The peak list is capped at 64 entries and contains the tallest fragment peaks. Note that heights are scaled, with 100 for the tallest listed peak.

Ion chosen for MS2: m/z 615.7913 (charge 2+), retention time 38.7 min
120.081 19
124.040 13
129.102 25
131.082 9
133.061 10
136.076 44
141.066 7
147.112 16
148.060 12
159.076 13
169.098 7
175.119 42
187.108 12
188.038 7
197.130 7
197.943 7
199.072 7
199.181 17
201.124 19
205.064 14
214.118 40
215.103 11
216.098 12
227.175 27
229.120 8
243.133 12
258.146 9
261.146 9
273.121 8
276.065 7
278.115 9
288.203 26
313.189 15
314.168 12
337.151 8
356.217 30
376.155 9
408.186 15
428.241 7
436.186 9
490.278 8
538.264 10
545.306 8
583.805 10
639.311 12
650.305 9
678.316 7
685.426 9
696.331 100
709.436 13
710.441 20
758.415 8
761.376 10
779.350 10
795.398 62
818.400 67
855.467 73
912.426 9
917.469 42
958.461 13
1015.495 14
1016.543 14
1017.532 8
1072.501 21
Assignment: ASGGYVGTTFDR, 0.99
PTMs: none
Elemental formula: C53H79N15O19
Monoisotopic mass: 1229.5677 Da
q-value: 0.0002
Peak assignments: {"y1 +R": 175.119, "y4 +TFD": 538.264, "y5 +T": 639.311, "y6 +G": 696.331, "y7 +V": 795.398, "y8 +Y": 958.461, "y9 +G": 1015.495, "y10 +G": 1072.501, "b2 +AS": 159.076, "b3 +G": 216.098, "b4 +G": 273.121, "b5 +Y": 436.186, "y6-18": 678.316, "b2-18": 141.066, "a2": 131.082, "a5": 408.186, "internal VGT": 258.146, "internal GGY": 278.115, "imm. F": 120.081, "imm. Y": 136.076}

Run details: Enzyme used for proteolysis: trypsin. The fragmentation method was HCD.